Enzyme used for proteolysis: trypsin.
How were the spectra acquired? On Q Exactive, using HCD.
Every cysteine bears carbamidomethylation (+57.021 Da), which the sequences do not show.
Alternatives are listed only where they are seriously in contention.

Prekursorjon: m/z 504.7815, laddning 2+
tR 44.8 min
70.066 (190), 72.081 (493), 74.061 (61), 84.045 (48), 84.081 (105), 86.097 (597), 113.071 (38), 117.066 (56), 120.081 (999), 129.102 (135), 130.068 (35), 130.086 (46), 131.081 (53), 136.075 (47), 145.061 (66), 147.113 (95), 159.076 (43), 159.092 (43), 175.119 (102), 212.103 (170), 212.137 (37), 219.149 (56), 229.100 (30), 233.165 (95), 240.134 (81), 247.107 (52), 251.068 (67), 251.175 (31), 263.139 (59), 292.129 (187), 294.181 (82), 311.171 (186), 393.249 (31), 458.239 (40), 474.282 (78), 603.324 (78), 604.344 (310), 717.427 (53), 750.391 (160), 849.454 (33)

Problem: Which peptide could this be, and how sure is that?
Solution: SGFIPNVFK (0.99)

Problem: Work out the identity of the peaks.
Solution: 70.066 is immonium P; 72.081 is immonium V; 84.081 is immonium K-NH3; 86.097 is immonium L/I; 117.066 is a2; 120.081 is immonium F; 129.102 is y1-H2O; 130.086 is y1-NH3; 145.061 is b2; 147.113 is y1; 212.103 is int PN; 292.129 is b3; 294.181 is y2; 311.171 is int PNV; 393.249 is y3; 458.239 is int PNVF; 604.344 is y5; 717.427 is y6